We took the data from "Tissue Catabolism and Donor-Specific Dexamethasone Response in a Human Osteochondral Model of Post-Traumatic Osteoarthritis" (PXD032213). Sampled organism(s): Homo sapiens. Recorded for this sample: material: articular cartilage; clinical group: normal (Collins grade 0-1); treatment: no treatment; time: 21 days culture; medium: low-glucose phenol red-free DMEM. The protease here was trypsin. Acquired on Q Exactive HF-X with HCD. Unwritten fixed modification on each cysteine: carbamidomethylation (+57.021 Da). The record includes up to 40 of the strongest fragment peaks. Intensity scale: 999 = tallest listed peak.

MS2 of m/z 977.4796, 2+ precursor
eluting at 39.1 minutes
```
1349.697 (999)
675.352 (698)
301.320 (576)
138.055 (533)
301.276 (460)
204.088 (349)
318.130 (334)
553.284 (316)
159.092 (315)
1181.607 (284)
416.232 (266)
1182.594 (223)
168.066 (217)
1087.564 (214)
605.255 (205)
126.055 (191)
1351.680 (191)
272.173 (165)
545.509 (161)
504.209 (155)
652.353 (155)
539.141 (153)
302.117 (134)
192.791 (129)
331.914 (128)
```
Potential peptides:
1) TTDWTPAGSTGQVVHGSPR: 0.90
Mods: none
Molecular formula: C83H128N26O29
Monoisotopic mass: 1952.9341 Da
Error: +5.4 ppm
Matched intensity: 52%
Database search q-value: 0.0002
Protein's organism: Homo sapiens
Order not shown by the fragments: T1-D3, P6-A7, G8-V13, G16-S17, P18-R19
Peak annotations:
ion	m/z
y14	1349.697
y14^2	675.352
b3	318.130
y5	553.284
immonium W	159.092
y12	1181.607
y4	416.232
b5	605.255
y2	272.173
b4	504.209
y6	652.353